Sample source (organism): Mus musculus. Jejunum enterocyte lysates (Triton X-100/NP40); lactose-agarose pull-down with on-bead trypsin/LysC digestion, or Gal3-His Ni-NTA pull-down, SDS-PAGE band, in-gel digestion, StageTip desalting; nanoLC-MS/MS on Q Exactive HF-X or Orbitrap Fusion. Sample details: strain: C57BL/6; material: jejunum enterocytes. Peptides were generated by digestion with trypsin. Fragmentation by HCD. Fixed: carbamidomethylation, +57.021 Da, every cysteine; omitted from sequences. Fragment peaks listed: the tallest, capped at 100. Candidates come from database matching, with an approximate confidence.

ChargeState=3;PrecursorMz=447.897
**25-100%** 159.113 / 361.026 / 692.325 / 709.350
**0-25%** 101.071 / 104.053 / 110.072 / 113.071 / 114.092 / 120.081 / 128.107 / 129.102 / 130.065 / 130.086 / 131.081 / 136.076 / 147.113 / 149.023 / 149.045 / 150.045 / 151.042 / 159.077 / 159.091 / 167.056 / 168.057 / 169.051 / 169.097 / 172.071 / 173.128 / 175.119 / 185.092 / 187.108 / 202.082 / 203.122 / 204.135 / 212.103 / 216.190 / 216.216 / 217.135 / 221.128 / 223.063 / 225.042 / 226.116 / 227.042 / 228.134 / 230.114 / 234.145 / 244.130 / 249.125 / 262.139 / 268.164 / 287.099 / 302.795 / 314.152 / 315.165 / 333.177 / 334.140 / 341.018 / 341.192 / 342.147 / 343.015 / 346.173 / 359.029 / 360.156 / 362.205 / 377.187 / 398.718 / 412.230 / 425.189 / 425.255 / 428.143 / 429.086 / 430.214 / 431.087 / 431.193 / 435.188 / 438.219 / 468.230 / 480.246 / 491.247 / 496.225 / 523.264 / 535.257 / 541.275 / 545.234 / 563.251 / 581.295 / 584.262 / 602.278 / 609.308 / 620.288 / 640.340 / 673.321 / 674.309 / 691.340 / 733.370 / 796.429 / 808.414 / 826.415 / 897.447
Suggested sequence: RDH[+15.9949]ALLEEQSK
Confidence: tentative, 40%
Fragment annotation: 147.11 -> y1, 129.10 -> y1-H2O, 609.31 -> b5, 101.07 -> immonium Q, 496.23 -> b4, 620.29 -> y5, 130.09 -> y1-NH3, 110.07 -> immonium H, 234.15 -> y2, 491.25 -> y4, 468.23 -> a4, 733.37 -> y6, 602.28 -> y5-H2O, 425.19 -> b3, 362.21 -> y3